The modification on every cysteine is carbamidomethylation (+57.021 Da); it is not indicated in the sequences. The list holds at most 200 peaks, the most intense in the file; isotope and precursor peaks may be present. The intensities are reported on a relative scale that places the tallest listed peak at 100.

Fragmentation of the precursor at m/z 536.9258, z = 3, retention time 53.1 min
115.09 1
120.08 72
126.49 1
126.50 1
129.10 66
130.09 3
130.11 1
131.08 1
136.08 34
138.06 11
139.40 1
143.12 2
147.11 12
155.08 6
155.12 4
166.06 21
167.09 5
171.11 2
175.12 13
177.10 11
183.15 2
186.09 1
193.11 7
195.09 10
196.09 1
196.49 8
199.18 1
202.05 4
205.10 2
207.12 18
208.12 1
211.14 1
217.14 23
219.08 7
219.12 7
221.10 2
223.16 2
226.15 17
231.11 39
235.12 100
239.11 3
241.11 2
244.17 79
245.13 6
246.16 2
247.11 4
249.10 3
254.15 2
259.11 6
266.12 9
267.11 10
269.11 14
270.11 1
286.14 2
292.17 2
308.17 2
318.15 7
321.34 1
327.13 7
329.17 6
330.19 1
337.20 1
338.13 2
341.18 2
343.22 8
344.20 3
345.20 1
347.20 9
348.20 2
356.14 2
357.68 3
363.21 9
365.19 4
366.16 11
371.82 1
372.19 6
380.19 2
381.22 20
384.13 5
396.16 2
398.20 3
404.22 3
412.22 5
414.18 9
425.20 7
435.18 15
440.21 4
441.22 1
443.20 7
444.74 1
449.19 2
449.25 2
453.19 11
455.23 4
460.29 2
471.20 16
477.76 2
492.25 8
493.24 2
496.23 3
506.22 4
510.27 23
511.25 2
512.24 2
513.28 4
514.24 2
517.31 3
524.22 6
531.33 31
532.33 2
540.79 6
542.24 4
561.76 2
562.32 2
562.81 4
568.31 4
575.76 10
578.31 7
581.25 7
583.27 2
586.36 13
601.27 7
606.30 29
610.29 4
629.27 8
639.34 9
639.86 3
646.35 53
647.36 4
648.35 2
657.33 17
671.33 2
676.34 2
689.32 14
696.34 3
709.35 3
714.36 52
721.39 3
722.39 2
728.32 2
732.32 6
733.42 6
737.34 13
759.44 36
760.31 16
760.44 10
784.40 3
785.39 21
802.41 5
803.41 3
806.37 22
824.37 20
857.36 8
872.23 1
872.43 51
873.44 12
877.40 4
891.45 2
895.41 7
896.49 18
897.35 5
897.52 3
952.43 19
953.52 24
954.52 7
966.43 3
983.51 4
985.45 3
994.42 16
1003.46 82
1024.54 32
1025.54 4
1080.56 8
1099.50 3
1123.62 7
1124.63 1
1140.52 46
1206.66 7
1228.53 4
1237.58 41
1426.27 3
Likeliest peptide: [-17.0265]-QFLPHMSAGFEHPK (confidence 0.99)
Explained intensity: 57%
Taxon: Sordaria macrospora
Neutral mass: 1607.756 Da
Residues the ladder does not order: Q1-F2
Assignments: 120.08 immonium F, 129.10 y1-H2O, 130.09 y1-NH3, 130.11 y1-H2O iso1, 147.11 y1, 177.10 GF-CO internal, 205.10 GF internal, 219.08 MS internal, 226.15 y2-H2O, 231.11 a2, 235.12 PH internal, 239.11 EH-CO internal, 241.11 HM-CO internal, 244.17 y2, 249.10 EH-H2O internal, 259.11 b2, 267.11 EH internal, 269.11 HM internal, 270.11 HM internal iso1, 329.17 y5^2, 338.13 HMS-H2O internal, 344.20 a3, 345.20 a3 iso1, 348.20 LPH internal, 356.14 HMS internal, 357.68 y6^2, 363.21 y3-H2O, 366.16 PHM internal, 372.19 b3, 381.22 y3, 396.16 FEH-H2O internal, 414.18 FEH internal, 453.19 PHMS internal, 471.20 GFEH internal, 492.25 y4-H2O, 493.24 y4-NH3, 510.27 y4, 524.22 PHMSA internal, 561.76 y10-H2O^2, 578.31 a5, 581.25 PHMSAG internal, 606.30 b5, 610.29 y11-H2O^2, 657.33 y5, 696.34 y6-H2O, 709.35 a6, 714.36 y6, 737.34 b6, 785.39 y7, 806.37 b7-H2O, 824.37 b7, 872.43 y8, 877.40 b8-H2O, 895.41 b8, 952.43 b9, 985.45 y9-H2O, 1003.46 y9, 1099.50 b10, 1140.52 y10, 1228.53 b11, 1237.58 y11

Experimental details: Sample origin: Sordaria macrospora. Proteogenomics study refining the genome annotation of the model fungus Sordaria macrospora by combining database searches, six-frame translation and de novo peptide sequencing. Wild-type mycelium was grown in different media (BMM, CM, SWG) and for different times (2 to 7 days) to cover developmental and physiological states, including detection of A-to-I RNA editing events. Recorded for this sample: strain: R19027 (wild type); genotype: wild type; genome: PRJNA391581; material: mycelium; time: 7 days; medium: BMM liquid medium; method: trypsin digestion, pH 8. Proteins were cut into peptides with trypsin.